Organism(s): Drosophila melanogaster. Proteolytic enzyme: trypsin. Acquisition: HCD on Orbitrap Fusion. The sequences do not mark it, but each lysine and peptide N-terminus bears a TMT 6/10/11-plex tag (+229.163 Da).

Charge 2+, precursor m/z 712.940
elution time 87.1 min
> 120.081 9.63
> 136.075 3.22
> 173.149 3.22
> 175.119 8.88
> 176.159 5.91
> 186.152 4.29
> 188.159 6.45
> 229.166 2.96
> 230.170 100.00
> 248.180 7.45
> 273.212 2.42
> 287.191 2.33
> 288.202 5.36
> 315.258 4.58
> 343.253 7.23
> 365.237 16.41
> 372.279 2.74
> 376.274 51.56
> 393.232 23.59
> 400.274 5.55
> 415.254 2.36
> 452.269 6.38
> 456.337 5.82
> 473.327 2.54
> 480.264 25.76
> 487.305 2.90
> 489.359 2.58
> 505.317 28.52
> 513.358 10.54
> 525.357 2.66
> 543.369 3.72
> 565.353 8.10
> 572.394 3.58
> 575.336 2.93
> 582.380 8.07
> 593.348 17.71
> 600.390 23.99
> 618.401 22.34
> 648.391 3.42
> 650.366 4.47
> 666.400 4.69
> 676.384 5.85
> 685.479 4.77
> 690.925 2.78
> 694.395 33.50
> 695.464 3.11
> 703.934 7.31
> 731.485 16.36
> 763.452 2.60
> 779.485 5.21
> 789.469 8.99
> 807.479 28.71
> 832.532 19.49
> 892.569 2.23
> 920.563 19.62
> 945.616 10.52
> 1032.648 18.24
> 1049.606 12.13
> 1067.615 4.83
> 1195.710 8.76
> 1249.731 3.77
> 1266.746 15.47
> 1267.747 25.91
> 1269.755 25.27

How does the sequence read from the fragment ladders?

The precursor's neutral mass is 1423.865 Da, given m/z 712.940 and charge 2+.

y series read C-terminus first; origin at water plus a proton (19.018):
y1 376.274: +357.256 = K(+229.16)
y2 505.317: +129.043 = E
y3 618.401: +113.084 = L/I
y4 731.485: +113.084 = L/I
y5 832.532: +101.047 = T
y6 945.616: +113.084 = L/I
y7 1032.648: +87.032 = S
Subtracting the last y ion from MH+: 392.22 = Y with the terminal +229.16

b ions read from the N-terminal end; the starting point is a proton (1.007):
b1 393.232: +392.225 = Y with the terminal +229.16
b2 480.264: +87.032 = S
b3 593.348: +113.084 = L/I
b4 694.395: +101.047 = T
b5 807.479: +113.084 = L/I
b6 920.563: +113.084 = L/I
b7 1049.606: +129.043 = E
Delta mass, final b ion to full peptide (MH+ minus water): 357.26 = K(+229.16)

Answer: the peptide is YSLTLIEK, with calculated mass 1423.869 Da. These steps cannot tell L from I.

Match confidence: 99%
Fragment matches:
whole tag	230.170
y1	376.274
b4	694.395
b5	807.479
y2	505.317
b2	480.264
y3-18	600.390
b1	393.232
y3	618.401
b6	920.563
y5	832.532
y7	1032.648
b3	593.348
a1	365.237
y4	731.485
b7	1049.606
y6	945.616
b5-18	789.469
a3	565.353
prec-18(2+)	703.934
a2	452.269
b4-18	676.384
a5	779.485
a4	666.400
Imm-Y	136.075
b3-18	575.336
y2-18	487.305
int. SLTL	415.254
a6	892.569